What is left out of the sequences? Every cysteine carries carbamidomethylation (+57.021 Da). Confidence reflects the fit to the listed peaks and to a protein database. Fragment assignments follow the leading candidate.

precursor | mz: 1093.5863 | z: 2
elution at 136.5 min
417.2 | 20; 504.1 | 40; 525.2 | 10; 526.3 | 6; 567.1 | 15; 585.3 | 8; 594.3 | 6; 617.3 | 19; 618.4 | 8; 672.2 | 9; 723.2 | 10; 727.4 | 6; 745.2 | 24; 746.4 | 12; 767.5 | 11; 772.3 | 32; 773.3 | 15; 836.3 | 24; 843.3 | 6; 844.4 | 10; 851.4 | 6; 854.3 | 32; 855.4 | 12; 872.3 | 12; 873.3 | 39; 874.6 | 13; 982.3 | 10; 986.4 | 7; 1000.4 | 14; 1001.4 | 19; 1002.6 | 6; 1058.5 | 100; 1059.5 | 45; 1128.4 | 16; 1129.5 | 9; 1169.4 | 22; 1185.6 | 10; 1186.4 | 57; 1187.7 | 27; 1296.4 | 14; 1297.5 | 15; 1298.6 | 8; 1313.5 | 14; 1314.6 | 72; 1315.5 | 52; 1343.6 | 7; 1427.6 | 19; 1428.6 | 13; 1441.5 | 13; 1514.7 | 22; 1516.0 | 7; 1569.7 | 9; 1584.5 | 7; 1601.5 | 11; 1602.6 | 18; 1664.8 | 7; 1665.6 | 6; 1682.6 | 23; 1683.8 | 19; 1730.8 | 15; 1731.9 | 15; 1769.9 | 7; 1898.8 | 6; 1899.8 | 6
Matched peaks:
417.2: y3 +ELR
504.1: y4 +S
617.3: y5 +L
745.2: y6 +Q
873.3: y7 +Q
1001.4: y8 +Q
1058.5: y9 +G
1186.4: y10 +Q
594.3: y10^2
1314.6: y11 +Q
1427.6: y12 +I
1514.7: y13 +S
1601.5: y14 +S
1730.8: y15 +E
986.4: y18^2 +AGL
585.3: b6
672.2: b7 +S
872.3: b9 +SI
1000.4: b10 +Q
1128.4: b11 +Q
1185.6: b12 +G
1313.5: b13 +Q
1441.5: b14 +Q
1569.7: b15 +Q
1682.6: b16 +L
1769.9: b17 +S
1898.8: b18 +E
727.4: y6-18
1169.4: y10-17
1297.5: y11-17
1584.5: y14-17
567.1: b6-18
854.3: b9-18
982.3: b10-18
1664.8: b16-18
844.4: a9
1296.4: b13-17 or y11-18
618.4: y5+i
746.4: y6+i
855.4: b9-18+i
1002.6: y8+i
1059.5: y9+i
1129.5: b11+i
1298.6: y11-17+i
1315.5: y11+i
1428.6: y12+i
1731.9: y15+i
1899.8: b18+i
Best candidate: TLAGLESSIQQGQQQLSELR
Certainty: 90%
Next best: none
PTMs: none | Calculated mass: 2185.1339 Da | Error: +11.1 ppm | Share of listed intensity explained: 81% | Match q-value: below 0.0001 | Order not fixed by the main ion series: T1-L2, A3-L5, L19-R20

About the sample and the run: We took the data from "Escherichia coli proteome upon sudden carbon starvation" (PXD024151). Organism: Escherichia coli. Experimental condition: material: cells. Cleavage enzyme: trypsin. Instrument used: LTQ Orbitrap Elite. Fragmentation used: CID. Fragment masses are of low resolution, good to about 0.5 m/z.